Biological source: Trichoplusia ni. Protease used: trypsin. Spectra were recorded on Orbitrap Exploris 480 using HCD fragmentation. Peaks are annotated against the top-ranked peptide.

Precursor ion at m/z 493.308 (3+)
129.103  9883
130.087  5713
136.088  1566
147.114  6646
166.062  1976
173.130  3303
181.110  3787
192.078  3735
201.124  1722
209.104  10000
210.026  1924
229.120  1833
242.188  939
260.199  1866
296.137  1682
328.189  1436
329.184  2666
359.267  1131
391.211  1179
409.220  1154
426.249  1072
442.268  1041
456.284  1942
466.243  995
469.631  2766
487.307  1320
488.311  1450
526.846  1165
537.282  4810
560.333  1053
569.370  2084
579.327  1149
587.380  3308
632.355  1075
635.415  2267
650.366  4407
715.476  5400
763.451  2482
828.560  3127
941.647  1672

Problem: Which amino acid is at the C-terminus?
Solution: Lysine, i.e. K.

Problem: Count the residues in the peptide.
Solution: The peptide is 13 residues long.

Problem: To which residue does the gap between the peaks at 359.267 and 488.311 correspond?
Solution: A gap of 129.044 fits glutamate (E), residue mass 129.043.

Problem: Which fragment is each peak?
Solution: 129.103 y1-H2O+, 130.087 y1-NH3+, 147.114 y1+, 173.130 SI-CO internal, 181.110 a2+, 201.124 SI internal, 209.104 b2+, 229.120 VE internal, 242.188 y2-H2O+, 260.199 y2+, 296.137 b3+, 328.189 VEV internal, 329.184 SIQ internal, 359.267 y3+, 391.211 b4-H2O+, 409.220 b4+, 442.268 SIQI internal, 456.284 KVEV internal, 466.243 HSIQ internal, 469.631 y12+++, 487.307 precursor-H2O+++, 488.311 y4+, 526.846 y9-NH3++, 537.282 b5+, 560.333 b10++, 569.370 y5-H2O+, 587.380 y5+, 632.355 b6-H2O+, 635.415 y11++, 650.366 b6+, 715.476 y6+, 763.451 b7+, 828.560 y7+, 941.647 y8+

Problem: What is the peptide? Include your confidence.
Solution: AHSIQIIKVEVIK (99%)